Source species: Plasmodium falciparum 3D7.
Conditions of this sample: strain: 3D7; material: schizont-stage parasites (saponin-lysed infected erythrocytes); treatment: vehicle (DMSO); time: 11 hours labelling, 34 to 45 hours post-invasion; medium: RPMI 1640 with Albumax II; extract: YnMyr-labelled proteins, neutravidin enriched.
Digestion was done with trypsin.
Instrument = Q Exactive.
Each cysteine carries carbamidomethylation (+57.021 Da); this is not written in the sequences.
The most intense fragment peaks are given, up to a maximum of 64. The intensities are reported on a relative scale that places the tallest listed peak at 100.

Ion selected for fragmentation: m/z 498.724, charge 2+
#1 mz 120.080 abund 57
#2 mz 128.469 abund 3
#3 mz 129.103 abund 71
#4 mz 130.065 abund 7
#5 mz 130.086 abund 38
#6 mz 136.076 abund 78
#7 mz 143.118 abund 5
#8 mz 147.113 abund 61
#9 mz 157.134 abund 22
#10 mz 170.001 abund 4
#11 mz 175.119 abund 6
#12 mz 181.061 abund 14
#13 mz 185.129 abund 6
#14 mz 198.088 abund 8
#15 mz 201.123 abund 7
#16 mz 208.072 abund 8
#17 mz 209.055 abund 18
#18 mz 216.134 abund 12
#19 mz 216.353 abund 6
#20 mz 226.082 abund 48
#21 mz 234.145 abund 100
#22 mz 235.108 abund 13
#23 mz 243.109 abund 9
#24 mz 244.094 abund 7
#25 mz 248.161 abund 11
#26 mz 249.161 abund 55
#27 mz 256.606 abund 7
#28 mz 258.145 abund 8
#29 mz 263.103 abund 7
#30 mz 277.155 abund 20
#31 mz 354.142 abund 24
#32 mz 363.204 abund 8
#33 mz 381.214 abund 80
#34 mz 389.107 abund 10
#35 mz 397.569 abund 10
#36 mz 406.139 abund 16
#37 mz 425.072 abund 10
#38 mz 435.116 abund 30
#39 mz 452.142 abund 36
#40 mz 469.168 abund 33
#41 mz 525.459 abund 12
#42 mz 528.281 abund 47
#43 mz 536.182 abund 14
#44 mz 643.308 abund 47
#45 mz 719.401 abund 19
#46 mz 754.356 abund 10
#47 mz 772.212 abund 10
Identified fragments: 147.113 -> y1 | 234.145 -> y2 | 381.214 -> y3 | 528.281 -> y4 | 643.308 -> y5 | 226.082 -> b2 | 354.142 -> b3 | 469.168 -> b4 | 129.103 -> y1-H2O | 130.086 -> y1-NH3 | 216.134 -> y2-H2O | 363.204 -> y3-H2O | 208.072 -> b2-H2O | 209.055 -> b2-NH3 | 452.142 -> b4-NH3 | 198.088 -> a2 | 235.108 -> int FS | 243.109 -> int NQ | 244.094 -> int QD | 263.103 -> int DF | 120.080 -> imm(F)
Possible sequences:
* [Gln->pyro-Glu]-QNQDFFSK 99%
Bond coverage: 6 of 7; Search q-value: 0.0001; Protein match: Circumsporozoite protein (PF3D7_0220000, O96275); Position in protein: 1417-1424; Observed mass: 995.433 Da